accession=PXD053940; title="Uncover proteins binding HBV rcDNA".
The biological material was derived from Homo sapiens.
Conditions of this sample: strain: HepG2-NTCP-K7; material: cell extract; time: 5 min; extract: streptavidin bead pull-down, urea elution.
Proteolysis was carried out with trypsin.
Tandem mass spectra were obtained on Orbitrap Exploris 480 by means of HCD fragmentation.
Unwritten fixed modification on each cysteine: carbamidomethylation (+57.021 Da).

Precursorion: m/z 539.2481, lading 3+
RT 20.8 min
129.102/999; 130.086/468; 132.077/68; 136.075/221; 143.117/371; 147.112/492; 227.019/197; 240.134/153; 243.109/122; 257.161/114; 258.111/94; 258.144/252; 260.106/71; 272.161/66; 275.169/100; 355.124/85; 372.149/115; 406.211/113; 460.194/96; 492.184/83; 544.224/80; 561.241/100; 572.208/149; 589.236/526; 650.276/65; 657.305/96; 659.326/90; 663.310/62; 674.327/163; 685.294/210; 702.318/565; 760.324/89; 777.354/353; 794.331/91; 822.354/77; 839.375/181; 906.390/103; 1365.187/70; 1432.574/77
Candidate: (carb)-RMEELHNQEMQK
Assignment confidence: very likely, 85%
Could also be: something unlisted [long shot, 15%]
Modified residues: carbamylation on the N-terminus | Chemical formula: C64H106N22O23S2 | Calculated mass: 1614.7243 Da | Precursor mass error: -1.1 ppm | Matched intensity: 73% | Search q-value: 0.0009 | From protein: Splicing factor, proline- and glutamine-rich (SFPQ, P23246) | Protein positions: 548-559 | Precursor neutral mass: 1614.722 Da
Peak annotations: y1-H2O 129.102, y1-NH3 130.086, y1 147.112, NQ internal 243.109, y2-H2O 257.161, y2-NH3 258.144, MQ internal 260.106, y2 275.169, NQE internal 372.149, y3 406.211, b3 460.194, a4 561.241, b4-NH3 572.208, b4 589.236, y5 663.310, a5 674.327, b5-NH3 685.294, b5 702.318, y6-NH3 760.324, y6 777.354, b6-NH3 822.354, b6 839.375